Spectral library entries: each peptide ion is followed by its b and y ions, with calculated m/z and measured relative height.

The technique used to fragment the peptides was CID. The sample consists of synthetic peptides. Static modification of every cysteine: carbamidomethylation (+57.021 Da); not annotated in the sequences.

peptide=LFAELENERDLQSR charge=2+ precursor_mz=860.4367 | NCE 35
261.160 4 b2
262.151 4 y2
332.197 4 b3
390.210 16 y3
452.236 3 y7++
461.239 6 b4
503.294 100 y4
509.257 32 y8++
551.780 1 b9++
574.324 3 b5
609.293 3 b10++
618.321 22 y5
630.321 59 y10++
694.842 4 y11++
703.366 4 b6
730.360 15 y12++
773.381 6 b13++
774.422 17 y6
803.895 27 y13++
817.409 13 b7
903.464 2 y7
946.452 5 b8
1017.507 6 y8
1102.553 10 b9
1146.550 6 y9
1217.580 92 b10
1259.634 3 y10
1330.664 8 b11
1458.722 8 b12
1459.714 8 y12
1545.754 8 b13

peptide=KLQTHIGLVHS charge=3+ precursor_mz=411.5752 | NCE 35
242.186 5 b2
243.109 16 y2
304.679 35 b5++
313.187 32 y6++
342.177 8 y3
361.221 49 b6++
370.245 5 b3
381.716 14 y7++
389.732 16 b7++
432.240 11 y8++
446.274 35 b8++
455.261 11 y4
471.293 5 b4
495.808 100 b9++
496.270 49 y9++
512.283 100 y5
552.812 78 y10++
564.338 24 b10++
608.352 68 b5
625.367 27 y6
863.473 5 y8

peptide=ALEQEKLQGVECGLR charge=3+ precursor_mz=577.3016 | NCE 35
185.128 6 b2
314.171 4 b3
317.652 3 y5++
345.224 5 y3
367.187 2 y6++
395.697 3 y7++
406.729 2 b7++
442.230 3 b4
459.727 7 y8++
470.759 11 b8++
499.269 3 b9++
505.255 13 y4
516.269 26 y9++
548.803 12 b10++
613.325 3 b11++
634.298 29 y5
644.838 19 y11++
693.340 2 b12++
699.367 6 b6
708.867 41 y12++
733.366 3 y6
773.388 100 y13++
778.393 1 b14++
790.388 21 y7
812.451 6 b7
918.446 2 y8
940.510 3 b8
997.531 2 b9
1096.600 1 b10

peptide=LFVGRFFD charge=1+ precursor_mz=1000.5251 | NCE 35
360.228 2 b3
428.182 2 y3
573.351 38 b5
584.283 3 y4
641.304 7 y5
720.419 19 b6
740.373 13 y6
867.488 100 b7
887.441 5 y7

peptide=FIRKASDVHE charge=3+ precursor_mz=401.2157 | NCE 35
143.063 2 y2++
148.060 16 y1
209.134 1 b3++
250.111 1 y4++
261.160 3 b2
273.182 5 b4++
285.119 12 y2
308.700 25 b5++
329.146 6 y6++
352.216 31 b6++
384.188 45 y3
393.193 20 y7++
409.730 16 b7++
417.261 9 b3
459.264 24 b8++
471.244 33 y8++
499.215 10 y4
527.793 100 b9++
545.356 38 b4
586.247 14 y5
616.393 4 b5
657.284 7 y6
818.452 2 b7
917.520 1 b8

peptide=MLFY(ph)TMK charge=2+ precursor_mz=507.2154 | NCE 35
245.132 22 b2
379.201 2 y3
385.153 3 y5++
392.200 4 b3
441.695 4 y6++
622.231 11 y4
635.230 2 b4
769.299 100 y5
867.318 2 b6
882.383 13 y6

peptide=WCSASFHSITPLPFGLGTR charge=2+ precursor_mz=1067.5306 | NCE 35
347.117 1 b2
434.149 2 b3
446.272 4 y4
479.279 1 y9++
503.294 5 y5
505.186 3 b4
586.345 1 y11++
589.258 2 b10++
629.861 4 y12++
650.362 3 y6
694.327 3 b12++
698.391 3 y13++
739.287 3 b6
742.853 1 b13++
747.415 46 y7
771.925 7 y14++
815.441 16 y15++
816.387 4 b14++
844.898 2 b15++
850.960 3 y16++
860.499 6 y8
876.346 20 b7
894.476 7 y17++
901.440 5 b16++
929.951 8 b17++
957.552 60 y9
963.378 11 b8
974.491 8 y18++
980.475 3 b18++
1058.599 100 y10
1076.462 8 b9
1171.683 22 y11
1177.510 23 b10
1258.715 36 y12
1274.562 2 b11
1387.646 18 b12
1395.774 31 y13
1484.699 2 b13
1542.843 6 y14
1629.875 6 y15
1631.767 5 b14
1787.944 1 y17
1801.873 4 b16
1959.942 2 b18